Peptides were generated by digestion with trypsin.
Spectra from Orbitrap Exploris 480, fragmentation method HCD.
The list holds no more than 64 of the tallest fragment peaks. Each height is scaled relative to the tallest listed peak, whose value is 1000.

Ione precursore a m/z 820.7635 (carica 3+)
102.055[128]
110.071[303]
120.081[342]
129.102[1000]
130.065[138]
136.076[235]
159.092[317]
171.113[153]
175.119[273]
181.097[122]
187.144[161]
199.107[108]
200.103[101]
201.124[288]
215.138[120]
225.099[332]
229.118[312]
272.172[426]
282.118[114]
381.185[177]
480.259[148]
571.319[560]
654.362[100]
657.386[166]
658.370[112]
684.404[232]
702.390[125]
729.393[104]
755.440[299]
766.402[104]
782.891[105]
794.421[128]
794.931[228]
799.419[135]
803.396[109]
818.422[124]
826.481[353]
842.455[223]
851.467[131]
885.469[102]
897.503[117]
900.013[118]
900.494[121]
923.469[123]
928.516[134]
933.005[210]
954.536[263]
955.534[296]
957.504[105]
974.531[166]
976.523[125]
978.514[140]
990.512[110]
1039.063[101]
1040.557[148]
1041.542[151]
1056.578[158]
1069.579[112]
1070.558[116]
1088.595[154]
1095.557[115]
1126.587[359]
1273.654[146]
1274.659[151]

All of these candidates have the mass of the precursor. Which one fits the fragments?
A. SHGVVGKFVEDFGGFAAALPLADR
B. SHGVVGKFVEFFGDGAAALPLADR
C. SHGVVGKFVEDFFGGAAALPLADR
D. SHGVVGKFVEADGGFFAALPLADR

Choice B (SHGVVGKFVEFFGDGAAALPLADR).

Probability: 99%
Peak assignments: 571.32 = y(5) | 1126.59 = y(12) | 826.48 = y(8) | 120.08 = imm F | 225.10 = b(2) | 110.07 = imm H | 755.44 = y(7) | 955.53 = y(10) M+1 | 175.12 = y(1) | 954.54 = y(10) | 684.40 = y(6) | 381.19 = b(4) | 1274.66 = y(13) M+1 | 1041.54 = b(21)-H2O²⁺ | 480.26 = b(5) | 1040.56 = b(10) | 1273.65 = y(13) | 102.06 = imm E | 794.42 = b(8)-H2O | 181.10 = y(3)²⁺ | 897.50 = y(9) | 282.12 = b(3) | 1069.58 = y(11) | 200.10 = int(GAA)